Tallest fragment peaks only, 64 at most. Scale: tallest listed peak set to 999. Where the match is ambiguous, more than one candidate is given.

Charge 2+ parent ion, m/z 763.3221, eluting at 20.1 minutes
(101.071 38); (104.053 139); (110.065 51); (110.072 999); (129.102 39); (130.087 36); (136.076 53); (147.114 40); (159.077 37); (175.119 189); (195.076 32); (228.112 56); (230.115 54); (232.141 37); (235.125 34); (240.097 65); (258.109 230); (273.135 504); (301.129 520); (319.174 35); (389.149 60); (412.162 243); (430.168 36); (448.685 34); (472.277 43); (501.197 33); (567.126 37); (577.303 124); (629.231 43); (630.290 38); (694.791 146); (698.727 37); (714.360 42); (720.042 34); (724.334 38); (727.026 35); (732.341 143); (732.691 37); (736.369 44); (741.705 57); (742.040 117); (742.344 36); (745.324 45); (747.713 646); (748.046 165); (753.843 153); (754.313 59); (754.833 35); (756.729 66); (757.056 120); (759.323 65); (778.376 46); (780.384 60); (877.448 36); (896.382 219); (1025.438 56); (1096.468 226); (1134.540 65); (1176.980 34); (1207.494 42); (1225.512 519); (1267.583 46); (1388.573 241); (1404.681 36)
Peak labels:
y(1) +R	175.119
y(4) +YYE	630.290
y(5) +E	759.323
y(6) +H	896.382
y(7) +E	1025.438
y(8) +A	1096.468
y(9) +E	1225.512
y(10) +Y	1388.573
y(10)++	694.791
b(2) +HY	301.129
b(3) +E	430.168
b(7)++	448.685
y(9)-H2O	1207.494
b(3)-H2O	412.162
a(2)	273.135
precursor-H2O++	754.313
Imm-H	110.072
Imm-Y	136.076
Peptide call: HYEAEHEYYER (confidence 0.99)
Modified residues: none; Chemical formula: C68H88N18O23; Share of listed intensity explained: 55%; Protein: EPM2A-interacting protein 1 (EPM2AIP1, Q7L775); Protein positions: 57-67; Taxon: Homo sapiens; Residues whose order the peaks leave open: Y8-E10

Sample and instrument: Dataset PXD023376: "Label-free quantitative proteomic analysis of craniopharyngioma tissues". The sample analysed here came from Homo sapiens. Sample conditions: material: tumor tissue; clinical group: adamantinomatous craniopharyngioma. The protease used was trypsin. Instrument: Q Exactive Plus; fragmentation: HCD.